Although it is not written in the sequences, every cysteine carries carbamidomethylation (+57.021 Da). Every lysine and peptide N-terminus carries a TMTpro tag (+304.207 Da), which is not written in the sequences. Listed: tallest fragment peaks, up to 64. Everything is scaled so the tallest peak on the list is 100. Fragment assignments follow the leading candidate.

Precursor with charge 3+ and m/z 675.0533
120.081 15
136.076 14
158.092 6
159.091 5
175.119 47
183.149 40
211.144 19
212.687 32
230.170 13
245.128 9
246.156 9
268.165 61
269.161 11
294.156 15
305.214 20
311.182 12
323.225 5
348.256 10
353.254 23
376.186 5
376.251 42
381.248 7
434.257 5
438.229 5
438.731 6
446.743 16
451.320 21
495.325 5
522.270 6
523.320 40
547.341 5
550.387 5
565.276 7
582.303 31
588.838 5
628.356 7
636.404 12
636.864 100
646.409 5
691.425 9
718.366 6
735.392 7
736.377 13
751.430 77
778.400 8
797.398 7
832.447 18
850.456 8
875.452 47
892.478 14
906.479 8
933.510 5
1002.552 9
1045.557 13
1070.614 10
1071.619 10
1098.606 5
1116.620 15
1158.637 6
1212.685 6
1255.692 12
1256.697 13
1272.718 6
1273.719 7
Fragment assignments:
y1: 175.119
y4: 582.303
y7: 892.478
y7(2+): 446.743
y11: 1272.718
y11(2+): 636.864
b1: 376.251
b2: 523.320
b3: 636.404
b4: 751.430
y1-NH3: 158.092
y4-NH3: 565.276
y6-NH3: 778.400
y7-NH3: 875.452
y7-NH3(2+): 438.229
y9-NH3: 1045.557
y10-NH3: 1158.637
y11-NH3: 1255.692
y11-NH3(2+): 628.356
a1: 348.256
a2: 495.325
int. PL-CO: 183.149
int. PL: 211.144
int. PF: 245.128
int. PLG: 268.165
int. PGR: 311.182
int. FID: 376.186
int. PLGL: 381.248
int. PGRPFY: 718.366
imm F: 120.081
imm Y: 136.076
cleaved tag: 305.214
y7-NH3(2+)+i: 438.731
y11-NH3+i: 1256.697
y11+i: 1273.719
Best hit: AFIDPLGLPGRPFYR (very high, 99%)
Modifications: only the fixed ones | Calculated mass: 2022.1376 Da | Precursor mass error: +0.3 ppm | Share of listed intensity explained: 72% | Bonds covered: 7 of 14 | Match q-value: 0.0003

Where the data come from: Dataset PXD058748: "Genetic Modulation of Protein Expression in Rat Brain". Sample: Rattus norvegicus. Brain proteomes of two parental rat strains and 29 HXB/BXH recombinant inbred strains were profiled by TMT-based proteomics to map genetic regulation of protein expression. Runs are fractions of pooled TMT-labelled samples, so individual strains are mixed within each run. Sample details: material: whole brain. Proteolysis: trypsin. Note that the data were acquired on Orbitrap Fusion with HCD fragmentation.